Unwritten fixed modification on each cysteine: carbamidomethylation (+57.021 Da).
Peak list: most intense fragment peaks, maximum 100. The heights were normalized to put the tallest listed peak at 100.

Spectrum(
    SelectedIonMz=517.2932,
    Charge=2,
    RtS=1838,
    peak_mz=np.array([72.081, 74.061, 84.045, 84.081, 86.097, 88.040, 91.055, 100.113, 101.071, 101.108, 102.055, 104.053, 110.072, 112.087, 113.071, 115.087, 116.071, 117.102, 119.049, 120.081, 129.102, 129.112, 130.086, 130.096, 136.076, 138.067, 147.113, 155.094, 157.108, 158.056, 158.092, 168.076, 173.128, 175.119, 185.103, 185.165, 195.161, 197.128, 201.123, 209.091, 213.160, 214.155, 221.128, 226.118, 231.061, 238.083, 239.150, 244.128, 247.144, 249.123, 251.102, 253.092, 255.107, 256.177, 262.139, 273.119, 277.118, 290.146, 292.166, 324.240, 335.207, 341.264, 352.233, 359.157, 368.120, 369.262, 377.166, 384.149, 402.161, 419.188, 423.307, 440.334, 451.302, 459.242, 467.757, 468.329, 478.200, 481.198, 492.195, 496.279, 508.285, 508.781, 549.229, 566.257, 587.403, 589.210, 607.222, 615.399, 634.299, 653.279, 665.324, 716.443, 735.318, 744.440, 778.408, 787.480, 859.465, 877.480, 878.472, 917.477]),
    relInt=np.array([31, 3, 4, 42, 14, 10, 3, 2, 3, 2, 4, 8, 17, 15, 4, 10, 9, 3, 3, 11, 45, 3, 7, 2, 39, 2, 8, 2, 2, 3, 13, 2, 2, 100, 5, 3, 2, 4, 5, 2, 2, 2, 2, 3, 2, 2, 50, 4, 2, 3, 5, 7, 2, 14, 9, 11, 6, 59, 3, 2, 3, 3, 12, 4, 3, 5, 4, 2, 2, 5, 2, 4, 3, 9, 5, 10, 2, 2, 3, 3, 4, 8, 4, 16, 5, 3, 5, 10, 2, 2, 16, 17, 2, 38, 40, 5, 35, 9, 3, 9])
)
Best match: VRLVFEDR
Conf.: 99%
Chemical formula: C46H76N14O13
Monoisotopic mass: 1032.5716 Da
Matched intensity: 65%
Backbone bonds with an ion: 7 of 7
Protein match: Coilin (COIL, Q8RWK8)
Fragment assignments:
175.119 y1 +R
290.146 y2 +D
419.188 y3 +E
566.257 y4 +F
665.324 y5 +V
778.408 y6 +L
467.757 y7++ +R
256.177 b2 +VR
369.262 b3 +L
468.329 b4 +V
615.399 b5 +F
744.440 b6 +E
859.465 b7 +D
157.108 y1-H2O
158.092 y1-NH3
273.119 y2-NH3
402.161 y3-NH3
549.229 y4-NH3
917.477 y7-NH3
459.242 y7-NH3++
239.150 b2-NH3
352.233 b3-NH3
451.302 b4-NH3
341.264 a3
440.334 a4
587.403 a5
716.443 a6
508.285 prec-H2O++
508.781 prec-NH3++
185.165 int. LV-CO
213.160 int. LV
247.144 int. VF
249.123 int. FE-CO
277.118 int. FE
72.081 V immonium
84.045 E-H2O immonium
86.097 L/I immonium
88.040 D immonium
102.055 E immonium
112.087 R-NH3 immonium
120.081 F immonium
129.112 R immonium

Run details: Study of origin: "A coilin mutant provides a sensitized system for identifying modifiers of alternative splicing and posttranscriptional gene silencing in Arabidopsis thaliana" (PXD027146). Sample origin: Arabidopsis thaliana. Sample conditions: strain: Col-0; material: seedlings; time: 2 weeks old. Cleaved with trypsin. Tandem mass spectra were obtained on Q Exactive by means of HCD fragmentation.